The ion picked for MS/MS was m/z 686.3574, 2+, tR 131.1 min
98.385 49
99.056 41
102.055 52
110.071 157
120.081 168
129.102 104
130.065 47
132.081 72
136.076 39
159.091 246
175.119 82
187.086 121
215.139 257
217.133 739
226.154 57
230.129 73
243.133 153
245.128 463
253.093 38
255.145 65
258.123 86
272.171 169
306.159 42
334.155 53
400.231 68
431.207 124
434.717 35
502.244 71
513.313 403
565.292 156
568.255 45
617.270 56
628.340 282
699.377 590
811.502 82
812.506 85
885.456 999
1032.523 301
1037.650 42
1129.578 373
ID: LEPFWADLQPR, almost certain
Mods: none
Formula: C65H94N16O17
Error: +1.4 ppm
Share of listed intensity explained: 86%
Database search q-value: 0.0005
Protein: Intercellular adhesion molecule 5 (Icam5, Q60625)
Protein's organism: Mus musculus
Observed mass: 1370.700 Da
Order not fixed by the main ion series: L1-E2
Matched peaks: {"y1": 175.12, "y2": 272.17, "y3": 400.23, "y4": 513.31, "y5": 628.34, "y6": 699.38, "y7": 885.46, "y8": 1032.52, "y9": 1129.58, "y9^2+": 565.29, "b2": 243.13, "y2-17": 255.15, "y5-17^2+": 306.16, "y7-17^2+": 434.72, "a2": 215.14, "int(PF-28)": 217.13, "int(WA-28)": 230.13, "int(PF)": 245.13, "int(WA)": 258.12, "int(FW)": 334.16, "int(PFW)": 431.21, "int(PFWA)": 502.24, "int(PFWAD)": 617.27, "imm. E": 102.06, "imm. F": 120.08, "imm. W": 159.09}

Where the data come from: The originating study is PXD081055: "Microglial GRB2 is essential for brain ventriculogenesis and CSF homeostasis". Species of origin: Mus musculus. The sample: material: whole brain; genotype: wild type (Grb2 fl/fl control). Enzymatic digestion was performed using trypsin. Acquisition: HCD on Q Exactive Plus.